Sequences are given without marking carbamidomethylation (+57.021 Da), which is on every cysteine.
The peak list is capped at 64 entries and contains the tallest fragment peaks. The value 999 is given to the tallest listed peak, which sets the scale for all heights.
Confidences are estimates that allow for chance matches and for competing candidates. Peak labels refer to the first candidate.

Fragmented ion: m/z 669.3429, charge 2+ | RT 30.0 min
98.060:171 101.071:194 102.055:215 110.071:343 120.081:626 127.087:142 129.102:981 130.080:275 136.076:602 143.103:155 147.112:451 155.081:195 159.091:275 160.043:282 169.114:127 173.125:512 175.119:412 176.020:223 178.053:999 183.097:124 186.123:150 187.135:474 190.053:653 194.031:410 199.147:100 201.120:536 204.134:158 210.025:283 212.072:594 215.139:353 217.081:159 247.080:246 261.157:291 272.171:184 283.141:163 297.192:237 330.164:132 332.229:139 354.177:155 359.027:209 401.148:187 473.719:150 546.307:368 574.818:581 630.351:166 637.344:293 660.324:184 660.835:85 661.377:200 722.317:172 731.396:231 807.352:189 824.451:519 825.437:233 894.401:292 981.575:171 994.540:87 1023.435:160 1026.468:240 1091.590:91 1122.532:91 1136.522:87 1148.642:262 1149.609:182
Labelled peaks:
y1 147.112
y3 332.229
y6 661.377
y7 824.451
y9 994.540
y10 1091.590
y10^2 546.307
y11 1148.642
y11^2 574.818
b1 190.053
b4 401.148
y1-18 129.102
precursor-64^2 637.344
precursor-18^2 660.324
precursor-17^2 660.835
int(SEI) 330.164
imm. E 102.055
imm. Y 136.076
Shortlist:
  [Acetyl]-M[Oxidation]GPGLYSEIGKK | confident, 98%
Mods: acetylation on the N-terminus and oxidation on M1 | Monoisotopic mass: 1336.6697 Da | Precursor mass error: +1.2 ppm | Cleavages seen: 8 of 11 | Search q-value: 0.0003 | Residues whose order the peaks leave open: S7-I9, G10-K11

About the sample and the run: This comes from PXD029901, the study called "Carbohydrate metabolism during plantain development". In terms of species, the sample is from Musa AAB Group. Recorded for this sample: material: fruit pulp; extract: phenol extraction, ammonium acetate precipitation, tryptic digest. Proteins were subjected to digestion with trypsin. These spectra were measured on Q Exactive.